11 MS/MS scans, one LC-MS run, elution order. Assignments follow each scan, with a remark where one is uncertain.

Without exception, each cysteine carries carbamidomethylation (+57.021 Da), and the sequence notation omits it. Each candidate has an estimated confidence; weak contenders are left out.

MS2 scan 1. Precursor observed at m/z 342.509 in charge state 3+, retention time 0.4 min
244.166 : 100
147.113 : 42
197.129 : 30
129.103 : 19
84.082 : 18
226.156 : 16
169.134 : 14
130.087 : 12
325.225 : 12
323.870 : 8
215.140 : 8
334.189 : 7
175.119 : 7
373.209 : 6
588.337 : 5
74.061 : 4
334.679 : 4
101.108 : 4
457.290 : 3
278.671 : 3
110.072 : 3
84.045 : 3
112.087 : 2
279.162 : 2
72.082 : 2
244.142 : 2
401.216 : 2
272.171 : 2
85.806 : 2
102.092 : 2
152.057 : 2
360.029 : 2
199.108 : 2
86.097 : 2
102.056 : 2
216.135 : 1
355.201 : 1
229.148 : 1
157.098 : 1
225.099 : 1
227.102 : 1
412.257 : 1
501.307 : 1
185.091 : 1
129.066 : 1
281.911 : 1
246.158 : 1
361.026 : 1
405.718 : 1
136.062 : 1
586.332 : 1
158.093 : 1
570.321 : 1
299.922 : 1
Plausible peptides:
#1 TNSHEPGKR	favoured, 80%
Annotation:
* 84.082 = imm K-NH3
* 175.119 = y(1)
* 74.061 = a(1)
* 101.108 = imm K
* 457.290 = y(4)
* 110.072 = imm H
* 84.045 = imm E-H2O
* 112.087 = imm R-NH3
* 102.056 = imm E
* 229.148 = y(4)++
* 405.718 = y(7)++
* 586.332 = y(5)
* 158.093 = y(1)-NH3

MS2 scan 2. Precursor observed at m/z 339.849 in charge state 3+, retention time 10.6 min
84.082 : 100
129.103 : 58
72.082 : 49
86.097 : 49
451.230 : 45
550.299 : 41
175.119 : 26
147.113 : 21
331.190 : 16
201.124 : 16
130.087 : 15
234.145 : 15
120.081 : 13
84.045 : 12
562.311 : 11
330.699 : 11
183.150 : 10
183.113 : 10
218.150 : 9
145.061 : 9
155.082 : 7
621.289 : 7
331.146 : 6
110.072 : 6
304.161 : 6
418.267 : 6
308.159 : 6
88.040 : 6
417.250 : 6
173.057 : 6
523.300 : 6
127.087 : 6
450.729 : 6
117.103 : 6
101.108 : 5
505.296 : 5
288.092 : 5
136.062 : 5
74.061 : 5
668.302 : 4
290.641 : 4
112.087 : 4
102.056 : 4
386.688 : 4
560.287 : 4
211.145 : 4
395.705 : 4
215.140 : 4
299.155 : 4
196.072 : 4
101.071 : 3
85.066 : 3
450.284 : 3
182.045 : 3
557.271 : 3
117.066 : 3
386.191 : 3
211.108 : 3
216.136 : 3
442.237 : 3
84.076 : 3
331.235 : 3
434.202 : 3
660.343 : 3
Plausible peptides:
#1 VQDLGRDSK	probable, 90%
Annotation:
* 84.082 = imm K-NH3
* 129.103 = y(1)-H2O
* 72.082 = imm V
* 86.097 = imm L/I
* 451.230 = y(8)-NH3++
* 147.113 = y(1)
* 130.087 = y(1)-NH3
* 234.145 = y(2)
* 84.045 = imm Q-NH3
* 88.040 = imm D
* 450.729 = y(8)-H2O++
* 101.108 = imm K
* 74.061 = y(1)++
* 112.087 = imm R-NH3
* 395.705 = y(7)++
* 101.071 = imm Q
* 211.108 = b(2)-NH3
* 216.136 = y(2)-H2O
* 442.237 = internal DLGR

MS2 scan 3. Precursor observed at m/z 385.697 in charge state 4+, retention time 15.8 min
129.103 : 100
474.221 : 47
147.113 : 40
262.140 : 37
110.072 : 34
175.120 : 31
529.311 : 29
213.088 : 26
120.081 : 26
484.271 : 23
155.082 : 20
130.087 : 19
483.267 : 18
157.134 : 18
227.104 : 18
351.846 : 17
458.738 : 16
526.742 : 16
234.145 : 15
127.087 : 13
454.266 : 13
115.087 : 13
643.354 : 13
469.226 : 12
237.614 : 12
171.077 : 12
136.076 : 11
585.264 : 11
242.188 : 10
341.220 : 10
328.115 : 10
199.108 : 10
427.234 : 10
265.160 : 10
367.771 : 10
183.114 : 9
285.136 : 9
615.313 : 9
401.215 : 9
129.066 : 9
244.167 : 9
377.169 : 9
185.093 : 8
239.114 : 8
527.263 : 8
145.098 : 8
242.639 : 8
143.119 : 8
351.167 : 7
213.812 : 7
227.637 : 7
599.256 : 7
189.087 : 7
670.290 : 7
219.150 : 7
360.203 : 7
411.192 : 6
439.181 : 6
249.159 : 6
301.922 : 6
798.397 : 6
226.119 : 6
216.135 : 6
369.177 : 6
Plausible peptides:
#1 AFHNEAQVNPERK	probable, 90%
Annotation:
* 129.103 = y(1)-H2O
* 147.113 = y(1)
* 110.072 = imm H
* 529.311 = y(4)
* 120.081 = imm F
* 130.087 = y(1)-NH3
* 643.354 = y(5)
* 427.234 = y(7)-NH3++
* 265.160 = y(4)++
* 599.256 = b(5)
* 670.290 = b(6)

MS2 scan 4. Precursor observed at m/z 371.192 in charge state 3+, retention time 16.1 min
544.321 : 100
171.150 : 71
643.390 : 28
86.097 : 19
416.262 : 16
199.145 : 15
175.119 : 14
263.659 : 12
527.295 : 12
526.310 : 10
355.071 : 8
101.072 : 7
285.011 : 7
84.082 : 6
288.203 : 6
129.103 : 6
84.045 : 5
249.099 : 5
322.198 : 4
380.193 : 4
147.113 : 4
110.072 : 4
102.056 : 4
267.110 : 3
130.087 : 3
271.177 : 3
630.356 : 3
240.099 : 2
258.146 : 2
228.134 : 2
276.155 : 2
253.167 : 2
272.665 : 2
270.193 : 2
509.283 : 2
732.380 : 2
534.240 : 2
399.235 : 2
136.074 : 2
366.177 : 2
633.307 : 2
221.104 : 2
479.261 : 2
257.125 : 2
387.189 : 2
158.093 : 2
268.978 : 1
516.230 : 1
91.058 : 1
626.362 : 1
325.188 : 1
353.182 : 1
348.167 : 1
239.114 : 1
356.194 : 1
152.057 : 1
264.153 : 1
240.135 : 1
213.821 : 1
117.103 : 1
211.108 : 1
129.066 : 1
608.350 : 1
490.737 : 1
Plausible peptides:
#1 LEHVVEEEK	probable, 90%
Annotation:
* 86.097 = imm L/I
* 84.082 = imm K-NH3
* 129.103 = y(1)-H2O
* 84.045 = imm E-H2O
* 380.193 = b(3)
* 147.113 = y(1)
* 110.072 = imm H
* 102.056 = imm E
* 130.087 = y(1)-NH3
* 258.146 = y(2)-H2O
* 276.155 = y(2)
* 732.380 = y(6)
* 534.240 = y(4)
* 633.307 = y(5)
* 479.261 = b(4)
* 387.189 = y(3)-H2O
* 516.230 = y(4)-H2O
* 240.135 = b(4)++
* 490.737 = y(8)-H2O++

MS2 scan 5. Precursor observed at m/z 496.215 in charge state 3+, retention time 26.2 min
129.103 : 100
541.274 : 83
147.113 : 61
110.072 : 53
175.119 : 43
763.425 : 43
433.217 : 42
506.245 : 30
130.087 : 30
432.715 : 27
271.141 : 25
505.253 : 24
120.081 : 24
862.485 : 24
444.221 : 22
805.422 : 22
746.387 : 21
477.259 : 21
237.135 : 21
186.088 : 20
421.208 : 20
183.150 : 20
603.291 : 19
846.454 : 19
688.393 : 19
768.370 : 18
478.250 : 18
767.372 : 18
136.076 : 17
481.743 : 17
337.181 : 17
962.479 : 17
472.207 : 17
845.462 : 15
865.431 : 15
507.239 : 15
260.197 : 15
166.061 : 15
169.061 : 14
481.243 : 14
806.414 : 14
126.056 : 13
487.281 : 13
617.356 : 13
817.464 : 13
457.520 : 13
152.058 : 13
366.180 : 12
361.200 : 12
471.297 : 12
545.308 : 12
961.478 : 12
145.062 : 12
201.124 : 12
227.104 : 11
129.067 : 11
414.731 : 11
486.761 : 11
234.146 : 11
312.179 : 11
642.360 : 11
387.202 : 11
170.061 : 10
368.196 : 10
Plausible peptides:
#1 VHELCDNFCHR	probable, 90%
Annotation:
* 110.072 = imm H
* 175.119 = y(1)
* 120.081 = imm F
* 237.135 = b(2)
* 472.207 = y(3)
* 366.180 = b(3)
* 312.179 = y(2)

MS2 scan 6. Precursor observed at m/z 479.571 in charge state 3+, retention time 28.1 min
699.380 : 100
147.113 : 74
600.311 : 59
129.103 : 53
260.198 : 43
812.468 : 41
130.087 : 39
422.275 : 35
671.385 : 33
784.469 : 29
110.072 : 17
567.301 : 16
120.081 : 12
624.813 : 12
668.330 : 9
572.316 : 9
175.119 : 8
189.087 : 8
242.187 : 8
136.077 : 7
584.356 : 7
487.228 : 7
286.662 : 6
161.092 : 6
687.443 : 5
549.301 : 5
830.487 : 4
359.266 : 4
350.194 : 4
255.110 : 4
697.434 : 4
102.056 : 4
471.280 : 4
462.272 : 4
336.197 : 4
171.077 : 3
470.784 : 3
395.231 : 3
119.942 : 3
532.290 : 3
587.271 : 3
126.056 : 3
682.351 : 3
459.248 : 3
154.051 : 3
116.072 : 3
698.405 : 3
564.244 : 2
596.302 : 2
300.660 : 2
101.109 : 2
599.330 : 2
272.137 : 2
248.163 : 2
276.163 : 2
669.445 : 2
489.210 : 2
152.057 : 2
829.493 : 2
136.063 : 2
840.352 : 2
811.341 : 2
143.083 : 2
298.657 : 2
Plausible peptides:
#1 TSDLRDEASSVTR	probable, 90%
Annotation:
* 567.301 = y(10)++
* 624.813 = y(11)++
* 668.330 = y(12)++
* 175.119 = y(1)
* 189.087 = b(2)
* 161.092 = a(2)
* 549.301 = y(5)
* 102.056 = imm E
* 462.272 = y(4)
* 171.077 = b(2)-H2O

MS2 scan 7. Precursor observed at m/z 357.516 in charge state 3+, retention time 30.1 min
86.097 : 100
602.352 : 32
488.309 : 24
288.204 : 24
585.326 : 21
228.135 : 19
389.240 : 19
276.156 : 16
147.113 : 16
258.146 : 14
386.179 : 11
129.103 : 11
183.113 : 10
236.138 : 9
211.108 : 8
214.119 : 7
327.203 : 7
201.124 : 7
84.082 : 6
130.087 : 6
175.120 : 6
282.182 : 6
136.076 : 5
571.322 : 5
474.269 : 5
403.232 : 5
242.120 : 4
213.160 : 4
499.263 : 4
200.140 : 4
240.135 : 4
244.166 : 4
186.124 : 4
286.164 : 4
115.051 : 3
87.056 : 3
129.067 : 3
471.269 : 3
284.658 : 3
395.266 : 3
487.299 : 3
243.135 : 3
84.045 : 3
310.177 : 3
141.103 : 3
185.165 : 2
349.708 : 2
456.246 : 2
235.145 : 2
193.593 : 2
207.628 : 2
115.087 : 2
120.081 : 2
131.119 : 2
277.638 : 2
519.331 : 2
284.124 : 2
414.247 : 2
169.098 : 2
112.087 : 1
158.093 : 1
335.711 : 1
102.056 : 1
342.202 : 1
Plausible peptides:
#1 ECYVFKPK	uncertain, 60%
Annotation:
* 147.113 = y(1)
* 129.103 = y(1)-H2O
* 84.082 = imm K-NH3
* 130.087 = y(1)-NH3
* 136.076 = imm Y
* 244.166 = y(2)
* 84.045 = imm E-H2O
* 120.081 = imm F
* 519.331 = y(4)
* 102.056 = a(1)

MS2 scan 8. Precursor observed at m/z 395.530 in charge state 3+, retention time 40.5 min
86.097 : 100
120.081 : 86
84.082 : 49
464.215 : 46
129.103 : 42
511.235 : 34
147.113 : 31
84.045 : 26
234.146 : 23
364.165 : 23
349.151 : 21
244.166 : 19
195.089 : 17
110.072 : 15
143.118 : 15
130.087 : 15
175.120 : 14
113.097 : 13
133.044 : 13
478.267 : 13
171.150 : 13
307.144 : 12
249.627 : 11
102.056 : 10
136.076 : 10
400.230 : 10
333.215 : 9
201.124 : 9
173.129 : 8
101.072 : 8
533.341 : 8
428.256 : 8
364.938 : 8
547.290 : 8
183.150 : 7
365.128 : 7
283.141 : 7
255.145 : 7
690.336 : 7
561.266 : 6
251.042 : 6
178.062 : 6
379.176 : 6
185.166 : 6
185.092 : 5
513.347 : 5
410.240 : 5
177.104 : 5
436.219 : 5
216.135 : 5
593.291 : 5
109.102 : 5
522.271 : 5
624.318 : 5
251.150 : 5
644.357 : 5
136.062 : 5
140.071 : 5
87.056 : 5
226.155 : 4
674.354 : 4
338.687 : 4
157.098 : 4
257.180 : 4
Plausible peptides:
#1 KGDYPLFGCK	secure, 99%
Annotation:
* 86.097 = imm L/I
* 120.081 = imm F
* 84.082 = imm K-NH3
* 464.215 = b(4)
* 129.103 = y(1)-H2O
* 511.235 = y(4)
* 147.113 = y(1)
* 364.165 = y(3)
* 130.087 = y(1)-NH3
* 133.044 = imm C(cam)
* 307.144 = y(2)
* 136.076 = imm Y
* 365.128 = internal FGC
* 283.141 = b(3)-H2O
* 561.266 = b(5)
* 436.219 = a(4)
* 624.318 = y(5)
* 674.354 = b(6)

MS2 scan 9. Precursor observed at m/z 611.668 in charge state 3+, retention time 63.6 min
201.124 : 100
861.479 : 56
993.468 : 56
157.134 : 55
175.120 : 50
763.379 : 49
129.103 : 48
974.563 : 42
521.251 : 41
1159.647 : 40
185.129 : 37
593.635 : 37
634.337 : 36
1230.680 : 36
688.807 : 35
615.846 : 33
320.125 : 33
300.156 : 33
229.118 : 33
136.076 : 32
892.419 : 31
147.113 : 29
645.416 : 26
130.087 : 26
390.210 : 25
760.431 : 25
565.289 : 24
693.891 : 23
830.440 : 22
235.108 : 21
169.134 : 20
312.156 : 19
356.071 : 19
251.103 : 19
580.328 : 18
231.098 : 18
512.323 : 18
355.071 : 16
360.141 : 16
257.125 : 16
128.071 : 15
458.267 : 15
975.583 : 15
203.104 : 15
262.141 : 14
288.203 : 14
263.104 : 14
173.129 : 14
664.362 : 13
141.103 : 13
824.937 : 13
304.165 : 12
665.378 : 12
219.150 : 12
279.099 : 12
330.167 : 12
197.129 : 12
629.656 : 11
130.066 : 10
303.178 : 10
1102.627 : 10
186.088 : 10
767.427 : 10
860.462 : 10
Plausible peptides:
#1 LADFGVAGQLTDTQIKR	secure, 99%
Annotation:
* 861.479 = y(7)
* 157.134 = a(2)
* 175.120 = y(1)
* 974.563 = y(8)
* 1159.647 = y(10)
* 185.129 = b(2)
* 1230.680 = y(11)
* 615.846 = y(11)++
* 320.125 = internal DFG
* 300.156 = b(3)
* 645.416 = y(5)
* 760.431 = y(6)
* 693.891 = y(13)++
* 580.328 = y(10)++
* 257.125 = internal AGQ
* 824.937 = y(15)++
* 304.165 = internal FGV
* 665.378 = y(12)++
* 1102.627 = y(9)
* 767.427 = y(14)++
* 860.462 = y(16)++
Probable second peptide in the scan: DITEEIMSGAR (2+, m/z 611.29): b(2) 229.118, y(3) 303.178, b(3) 330.167, y(4) 390.210, y(5) 521.251, y(6) 634.337, y(7) 763.379, y(8) 892.419, y(9) 993.468

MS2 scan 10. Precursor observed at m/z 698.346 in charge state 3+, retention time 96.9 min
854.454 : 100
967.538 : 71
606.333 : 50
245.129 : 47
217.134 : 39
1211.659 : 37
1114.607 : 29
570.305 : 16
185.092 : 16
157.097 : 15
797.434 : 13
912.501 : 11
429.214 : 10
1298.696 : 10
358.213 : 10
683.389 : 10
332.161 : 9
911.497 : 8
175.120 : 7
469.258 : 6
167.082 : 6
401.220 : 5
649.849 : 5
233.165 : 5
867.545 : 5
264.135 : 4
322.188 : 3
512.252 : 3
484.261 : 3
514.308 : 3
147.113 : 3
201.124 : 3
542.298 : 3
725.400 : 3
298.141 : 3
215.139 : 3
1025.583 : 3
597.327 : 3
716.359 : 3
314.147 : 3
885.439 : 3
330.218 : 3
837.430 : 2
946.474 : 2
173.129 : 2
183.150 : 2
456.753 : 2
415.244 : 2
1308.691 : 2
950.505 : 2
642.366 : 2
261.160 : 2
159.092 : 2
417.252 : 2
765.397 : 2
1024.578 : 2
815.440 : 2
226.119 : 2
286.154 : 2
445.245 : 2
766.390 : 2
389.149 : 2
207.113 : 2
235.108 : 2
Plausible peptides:
#1 ESGQLFHIDFGHFLGNFK	uncertain, 60%
#2 PGAPAGSARSGQEEAPRSPGGR via the M+1 peak	outside chance, 10%
More than one peptide fits the precursor and some of the fragments.
Annotation (first sequence):
* 147.113 = y(1)
* 725.400 = y(6)
* 716.359 = y(12)++
* 837.430 = y(14)-H2O++

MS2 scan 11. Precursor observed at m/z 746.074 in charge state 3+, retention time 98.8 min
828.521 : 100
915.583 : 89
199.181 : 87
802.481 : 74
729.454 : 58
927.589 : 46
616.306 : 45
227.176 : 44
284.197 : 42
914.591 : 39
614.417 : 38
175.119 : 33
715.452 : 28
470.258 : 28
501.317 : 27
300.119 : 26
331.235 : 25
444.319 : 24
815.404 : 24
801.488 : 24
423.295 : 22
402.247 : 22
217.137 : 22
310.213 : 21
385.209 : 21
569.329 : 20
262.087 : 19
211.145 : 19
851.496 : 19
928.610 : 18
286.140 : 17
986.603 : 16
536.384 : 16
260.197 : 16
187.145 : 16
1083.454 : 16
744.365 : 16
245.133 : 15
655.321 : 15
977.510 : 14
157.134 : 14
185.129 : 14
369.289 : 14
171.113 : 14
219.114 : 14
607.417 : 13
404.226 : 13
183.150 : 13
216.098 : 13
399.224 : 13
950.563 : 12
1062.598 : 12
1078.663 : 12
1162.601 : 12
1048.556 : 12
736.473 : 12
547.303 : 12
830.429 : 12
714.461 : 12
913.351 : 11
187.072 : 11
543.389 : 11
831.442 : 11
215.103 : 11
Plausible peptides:
#1 IIGINGDFFANM(+15.99)VVDAVLAIK	secure, 99%
Annotation:
* 828.521 = y(8)
* 199.181 = a(2)
* 729.454 = y(7)
* 927.589 = y(9)
* 227.176 = b(2)
* 284.197 = b(3)
* 331.235 = y(3)
* 444.319 = y(4)
* 385.209 = internal VVDA
* 286.140 = internal VDA
* 260.197 = y(2)
* 977.510 = b(9)
* 399.224 = internal DAVL
* 1162.601 = b(11)
* 1048.556 = b(10)
* 543.389 = y(5)
Probable second peptide in the scan: MLIAMVDVIFADVAQPDQTR (3+, m/z 745.05): y(1) 175.119, b(2) 245.133, y(3) 404.226, y(5) 616.306, y(6) 744.365, y(7) 815.404

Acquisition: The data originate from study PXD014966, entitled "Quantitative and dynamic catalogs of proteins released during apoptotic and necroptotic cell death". This sample is of Homo sapiens origin. Urea denaturation and sonication, DTT reduction, iodoacetamide alkylation, LysC/trypsin overnight digestion, C18 StageTip cleanup; label-free LC-MS/MS on Orbitrap instruments. Recorded for this sample: treatment: vehicle (DMSO); time: 7 h; method: label-free. Digestion of the proteins employed trypsin. Precursors were fragmented using HCD.